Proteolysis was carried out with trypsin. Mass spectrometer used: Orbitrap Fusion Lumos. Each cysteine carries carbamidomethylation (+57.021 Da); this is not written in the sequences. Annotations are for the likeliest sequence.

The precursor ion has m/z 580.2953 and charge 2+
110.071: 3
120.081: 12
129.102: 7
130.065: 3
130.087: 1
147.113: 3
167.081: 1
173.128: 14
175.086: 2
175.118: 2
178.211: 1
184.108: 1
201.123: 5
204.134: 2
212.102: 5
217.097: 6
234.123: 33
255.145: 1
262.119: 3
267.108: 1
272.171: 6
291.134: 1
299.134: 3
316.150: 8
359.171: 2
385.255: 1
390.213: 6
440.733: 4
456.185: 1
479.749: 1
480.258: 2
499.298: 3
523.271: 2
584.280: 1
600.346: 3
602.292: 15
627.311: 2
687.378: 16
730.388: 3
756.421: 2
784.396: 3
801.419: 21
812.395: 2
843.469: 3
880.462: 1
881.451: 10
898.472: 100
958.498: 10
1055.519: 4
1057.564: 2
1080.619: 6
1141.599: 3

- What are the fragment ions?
  175.118 -> y(1)+ +R | 272.171 -> y(2)+ +P | 385.255 -> y(3)+ +L | 499.298 -> y(4)+ +N | 600.346 -> y(5)+ +T | 687.378 -> y(6)+ +S | 801.419 -> y(7)+ +N | 898.472 -> y(8)+ +P | 523.271 -> y(9)++ +F | 262.119 -> b(2)+ +NF | 359.171 -> b(3)+ +P | 255.145 -> y(2)-NH3+ | 784.396 -> y(7)-NH3+ | 880.462 -> y(8)-H2O+ | 881.451 -> y(8)-NH3+ | 440.733 -> y(8)-H2O++ | 456.185 -> b(4)-NH3+ | 234.123 -> a(2)+ | 184.108 -> internal-PN-CO | 212.102 -> internal-PN | 299.134 -> internal-PNS | 627.311 -> internal-PNSTNL | 120.081 -> Imm-F

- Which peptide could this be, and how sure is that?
  #1 NFPNSTNLPR 99%